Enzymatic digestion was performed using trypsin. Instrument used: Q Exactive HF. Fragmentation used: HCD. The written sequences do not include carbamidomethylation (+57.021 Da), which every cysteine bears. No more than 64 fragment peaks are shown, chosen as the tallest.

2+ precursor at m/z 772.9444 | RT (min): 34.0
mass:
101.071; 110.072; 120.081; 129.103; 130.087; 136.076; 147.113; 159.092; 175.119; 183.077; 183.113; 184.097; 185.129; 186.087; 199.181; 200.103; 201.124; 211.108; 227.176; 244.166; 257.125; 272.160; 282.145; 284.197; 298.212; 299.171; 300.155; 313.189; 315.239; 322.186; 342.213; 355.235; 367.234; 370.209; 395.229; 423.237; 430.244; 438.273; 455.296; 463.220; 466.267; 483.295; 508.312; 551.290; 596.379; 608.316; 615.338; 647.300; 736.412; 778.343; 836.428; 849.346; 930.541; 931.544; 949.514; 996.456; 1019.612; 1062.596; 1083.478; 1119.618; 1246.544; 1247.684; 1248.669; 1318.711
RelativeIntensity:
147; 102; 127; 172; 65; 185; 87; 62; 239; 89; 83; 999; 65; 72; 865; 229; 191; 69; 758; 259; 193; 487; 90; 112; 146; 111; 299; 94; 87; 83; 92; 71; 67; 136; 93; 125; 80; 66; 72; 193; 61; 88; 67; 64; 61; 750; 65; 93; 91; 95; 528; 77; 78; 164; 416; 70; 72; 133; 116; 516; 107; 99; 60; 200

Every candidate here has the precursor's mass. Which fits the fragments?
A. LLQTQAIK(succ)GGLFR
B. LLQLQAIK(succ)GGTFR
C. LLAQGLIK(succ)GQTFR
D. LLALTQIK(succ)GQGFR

Choice C, LLAQGLIK(succ)GQTFR. A count of matched b and y ions gives 5 for A, 8 for B, 15 for C and 6 for D.

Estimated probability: 99%
Explained peaks:
m/z 175.119: y1
m/z 322.186: y2
m/z 423.237: y3
m/z 551.290: y4
m/z 608.316: y5
m/z 836.428: y6
m/z 949.514: y7
m/z 1062.596: y8
m/z 1119.618: y9
m/z 1247.684: y10
m/z 1318.711: y11
m/z 227.176: b2
m/z 298.212: b3
m/z 483.295: b5
m/z 596.379: b6
m/z 615.338: y10-H2O++
m/z 466.267: b5-NH3
m/z 199.181: a2
m/z 455.296: a5
m/z 185.129: int(LA)
m/z 186.087: int(QG)
m/z 200.103: int(AQ)
m/z 257.125: int(AQG)
m/z 284.197: int(GLI)
m/z 299.171: int(QGL)
m/z 313.189: int(LAQ)
m/z 370.209: int(LAQG)
m/z 101.071: Q immonium
m/z 120.081: F immonium